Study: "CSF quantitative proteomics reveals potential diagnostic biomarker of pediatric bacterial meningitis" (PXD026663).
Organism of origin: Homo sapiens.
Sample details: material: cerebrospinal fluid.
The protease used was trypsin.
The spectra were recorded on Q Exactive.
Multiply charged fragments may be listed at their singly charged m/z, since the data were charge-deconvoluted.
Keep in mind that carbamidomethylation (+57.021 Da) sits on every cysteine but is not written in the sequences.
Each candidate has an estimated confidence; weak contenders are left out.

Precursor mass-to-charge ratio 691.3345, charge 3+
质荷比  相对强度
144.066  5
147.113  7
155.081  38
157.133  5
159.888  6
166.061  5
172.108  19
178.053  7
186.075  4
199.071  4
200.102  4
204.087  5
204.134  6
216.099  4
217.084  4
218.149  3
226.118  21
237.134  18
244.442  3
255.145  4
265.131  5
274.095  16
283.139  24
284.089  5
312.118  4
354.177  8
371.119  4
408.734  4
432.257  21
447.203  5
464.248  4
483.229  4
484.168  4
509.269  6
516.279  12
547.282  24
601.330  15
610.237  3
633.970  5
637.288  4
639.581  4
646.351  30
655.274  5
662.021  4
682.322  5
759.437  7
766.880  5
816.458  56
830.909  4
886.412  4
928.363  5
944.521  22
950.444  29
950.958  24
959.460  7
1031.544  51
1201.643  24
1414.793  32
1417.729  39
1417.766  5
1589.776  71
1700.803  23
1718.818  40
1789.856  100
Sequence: GPQAEGDSEGLSQGLVDREK
ID confidence: 99%
Elemental formula: C84H138N26O35
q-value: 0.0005
From protein: Chromogranin-A (CHGA, P10645)
Species: Homo sapiens
Measured neutral mass: 2070.982 Da
Termini: one end was not made by the enzyme
Order not fixed by the main ion series: G1-P2, S8-E9, R18-E19
Peak identities: 147.113: y1, 155.081: b2, 172.108: QA-CO internal, 199.071: SE-H2O internal, 200.102: QA internal, 216.099: SQ internal, 217.084: SE internal, 226.118: PQ internal, 255.145: a3, 265.131: b3-H2O, 283.139: b3, 354.177: b4, 408.734: y7^2, 432.257: y3, 464.248: y8-NH3^2, 516.279: y9^2, 547.282: y4, 601.330: y11^2, 646.351: y5, 655.274: b7, 759.437: y6, 766.880: y14^2, 816.458: y7, 928.363: b10, 944.521: y8, 959.460: y18^2, 1031.544: y9, 1201.643: y11, 1417.729: y13, 1589.776: y15, 1700.803: y16-H2O, 1718.818: y16, 1789.856: y17